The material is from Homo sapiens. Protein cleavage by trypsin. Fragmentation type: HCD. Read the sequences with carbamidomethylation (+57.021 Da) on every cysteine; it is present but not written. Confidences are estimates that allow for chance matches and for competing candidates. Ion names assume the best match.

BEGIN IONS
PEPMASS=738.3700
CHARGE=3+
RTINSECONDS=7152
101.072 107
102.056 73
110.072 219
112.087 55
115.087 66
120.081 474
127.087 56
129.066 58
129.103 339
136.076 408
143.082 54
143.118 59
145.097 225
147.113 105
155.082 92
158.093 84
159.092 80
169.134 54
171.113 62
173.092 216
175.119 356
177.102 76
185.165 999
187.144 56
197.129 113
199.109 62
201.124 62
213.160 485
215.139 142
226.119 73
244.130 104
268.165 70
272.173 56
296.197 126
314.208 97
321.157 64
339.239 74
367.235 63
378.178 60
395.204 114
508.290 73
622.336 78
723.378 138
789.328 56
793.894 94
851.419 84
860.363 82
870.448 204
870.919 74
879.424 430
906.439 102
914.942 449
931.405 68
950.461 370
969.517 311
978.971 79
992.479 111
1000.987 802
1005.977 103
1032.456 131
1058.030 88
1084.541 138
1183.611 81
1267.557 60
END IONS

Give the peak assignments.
[(175.12, "y1"), (395.20, "y3"), (508.29, "y4"), (622.34, "y5"), (723.38, "y6"), (870.45, "y7"), (969.52, "y8"), (1084.54, "y9"), (1183.61, "y10"), (793.89, "y13++"), (879.42, "y15++"), (914.94, "y16++"), (950.46, "y17++"), (1000.99, "y18++"), (213.16, "b2"), (314.21, "b3"), (158.09, "y1-NH3"), (321.16, "y2-NH3"), (378.18, "y3-NH3"), (870.92, "y15-NH3++"), (992.48, "y18-NH3++"), (296.20, "b3-H2O"), (367.24, "b4-H2O"), (185.17, "a2"), (101.07, "int AG-CO"), (115.09, "int AA-CO"), (129.07, "int AG"), (143.08, "int AA"), (143.12, "int LG-CO"), (145.10, "int TA-CO"), (155.08, "int TA-H2O"), (171.11, "int LG"), (173.09, "int TA"), (187.14, "int LT-CO"), (197.13, "int LT-H2O"), (215.14, "int LT"), (226.12, "int TAA-H2O"), (244.13, "int TAA"), (112.09, "Imm-R-NH3"), (120.08, "Imm-F"), (136.08, "Imm-Y")]

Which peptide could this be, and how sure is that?
VLTAAGNSCRVDVFTNLGYR, highly likely